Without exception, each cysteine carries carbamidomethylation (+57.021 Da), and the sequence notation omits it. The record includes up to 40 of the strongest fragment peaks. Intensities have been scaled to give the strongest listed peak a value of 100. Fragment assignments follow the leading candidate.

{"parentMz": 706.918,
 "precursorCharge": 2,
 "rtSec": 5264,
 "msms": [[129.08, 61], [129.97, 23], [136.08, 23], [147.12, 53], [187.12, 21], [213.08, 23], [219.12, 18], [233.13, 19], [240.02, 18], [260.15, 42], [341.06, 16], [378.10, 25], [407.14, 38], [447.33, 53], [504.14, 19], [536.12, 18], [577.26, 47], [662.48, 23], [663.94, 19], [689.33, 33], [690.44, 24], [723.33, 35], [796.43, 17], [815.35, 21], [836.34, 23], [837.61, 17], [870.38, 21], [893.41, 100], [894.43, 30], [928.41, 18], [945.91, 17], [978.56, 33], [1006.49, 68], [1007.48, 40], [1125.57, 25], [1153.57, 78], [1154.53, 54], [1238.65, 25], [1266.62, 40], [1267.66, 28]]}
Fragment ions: 147.12 -> y(1), 260.15 -> y(2), 407.14 -> y(3), 577.26 -> y(5), 690.44 -> y(6), 723.33 -> b(7), 836.34 -> b(8), 893.41 -> b(9), 447.33 -> b(9)++, 1006.49 -> b(10), 1153.57 -> b(11), 1266.62 -> b(12), 129.08 -> y(1)-H2O, 536.12 -> b(5)-NH3, 240.02 -> a(2), 1125.57 -> a(11), 1238.65 -> a(12), 894.43 -> b(9) M+1, 1007.48 -> b(10) M+1, 1154.53 -> b(11) M+1, 1267.66 -> b(12) M+1
Assignment: (-17.03)-QRDGIAVIGIFLK, 0.99
Molecular formula: C66H109N17O17
Matched intensity: 69%
Bond coverage: 6 of 12
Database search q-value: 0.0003
From protein: Carbonic anhydrase 3 (CA3, P07451)
Species: Homo sapiens
Measured neutral mass: 1411.821 Da
Stretches of unproven order: Q1-V7

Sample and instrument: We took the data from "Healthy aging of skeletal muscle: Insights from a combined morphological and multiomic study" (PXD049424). Source organism: Homo sapiens. Recorded for this sample: material: skeletal muscle biopsy; clinical group: healthy (no neuromuscular disorder); extract: whole tissue protein lysate, tryptic digest. Cleavage enzyme: trypsin. The fragmentation method was HCD, and the measurements were made on Orbitrap Fusion Lumos. MS2 resolution: low (0.5 m/z tolerance).